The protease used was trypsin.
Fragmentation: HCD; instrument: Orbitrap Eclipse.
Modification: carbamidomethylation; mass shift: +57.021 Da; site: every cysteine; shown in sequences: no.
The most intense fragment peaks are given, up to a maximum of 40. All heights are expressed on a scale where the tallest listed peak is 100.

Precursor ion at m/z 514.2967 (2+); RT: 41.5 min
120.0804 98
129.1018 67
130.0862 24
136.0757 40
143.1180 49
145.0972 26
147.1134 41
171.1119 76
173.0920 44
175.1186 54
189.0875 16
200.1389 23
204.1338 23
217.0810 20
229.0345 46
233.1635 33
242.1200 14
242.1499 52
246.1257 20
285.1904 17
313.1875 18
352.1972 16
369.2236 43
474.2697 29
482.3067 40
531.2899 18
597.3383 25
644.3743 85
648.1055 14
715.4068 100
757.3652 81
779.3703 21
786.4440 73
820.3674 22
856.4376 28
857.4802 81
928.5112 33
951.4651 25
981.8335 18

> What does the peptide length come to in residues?
11 residues.

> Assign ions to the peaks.
715.4068: y(7), 644.3743: y(6), 857.4802: y(9), 171.1119: b(2), 786.4440: y(8), 175.1186: y(1), 242.1499: b(3), 143.1180: a(2), 928.5112: y(10), 474.2697: y(4), 313.1875: b(4), 285.1904: a(4)

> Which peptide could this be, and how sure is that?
{"VAAAAGLAVER": 0.99}
Probably co-isolated: TAVCDIPPR [z=2] - 173.0920: b(2), 369.2236: y(3), 482.3067: y(4), 757.3652: y(6), 856.4376: y(7)